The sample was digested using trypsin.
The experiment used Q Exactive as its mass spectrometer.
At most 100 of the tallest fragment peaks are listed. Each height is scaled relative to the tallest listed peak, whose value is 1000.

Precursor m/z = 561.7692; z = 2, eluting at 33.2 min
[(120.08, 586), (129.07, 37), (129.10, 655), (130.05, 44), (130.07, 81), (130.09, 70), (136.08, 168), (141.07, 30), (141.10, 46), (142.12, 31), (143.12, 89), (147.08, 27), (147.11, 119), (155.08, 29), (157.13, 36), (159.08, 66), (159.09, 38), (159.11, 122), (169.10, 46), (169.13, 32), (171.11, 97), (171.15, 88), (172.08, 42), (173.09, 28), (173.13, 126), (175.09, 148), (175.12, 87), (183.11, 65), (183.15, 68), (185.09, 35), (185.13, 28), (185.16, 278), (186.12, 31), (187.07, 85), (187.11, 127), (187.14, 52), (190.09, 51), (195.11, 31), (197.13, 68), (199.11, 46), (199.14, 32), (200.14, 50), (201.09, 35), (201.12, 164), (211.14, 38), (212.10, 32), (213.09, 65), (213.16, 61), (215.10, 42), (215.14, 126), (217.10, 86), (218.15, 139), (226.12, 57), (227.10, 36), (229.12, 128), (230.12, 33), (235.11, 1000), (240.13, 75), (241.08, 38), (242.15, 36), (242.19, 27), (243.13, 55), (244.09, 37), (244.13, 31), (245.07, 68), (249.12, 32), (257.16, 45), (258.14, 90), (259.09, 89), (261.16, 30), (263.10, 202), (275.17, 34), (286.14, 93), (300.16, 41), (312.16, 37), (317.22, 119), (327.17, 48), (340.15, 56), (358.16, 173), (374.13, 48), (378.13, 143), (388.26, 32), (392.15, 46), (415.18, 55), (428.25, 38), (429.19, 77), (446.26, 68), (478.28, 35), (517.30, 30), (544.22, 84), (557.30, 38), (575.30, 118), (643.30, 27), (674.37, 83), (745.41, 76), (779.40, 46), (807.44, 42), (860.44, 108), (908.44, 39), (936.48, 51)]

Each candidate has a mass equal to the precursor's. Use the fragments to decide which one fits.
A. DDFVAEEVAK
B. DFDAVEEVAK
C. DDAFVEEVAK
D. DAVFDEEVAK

Selected: B, DFDAVEEVAK. Matching the b and y ions to the spectrum gives 7 for A, 10 for B, 6 for C and 8 for D.

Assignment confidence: secure, 99%
Ions assigned:
a2: 235.11
y1-18: 129.10
imm(F): 120.08
b2: 263.10
internal VEE: 358.16
y2-17: 201.12
b3: 378.13
y2: 218.15
y3: 317.22
y1: 147.11
y5: 575.30
y8: 860.44
internal DAV: 286.14
y6: 674.37
y7: 745.41
y1-17: 130.09
y4: 446.26
internal VEE-18: 340.15
internal DAVE: 415.18
y2-18: 200.14
internal AVE: 300.16
y4-18: 428.25
y5-18: 557.30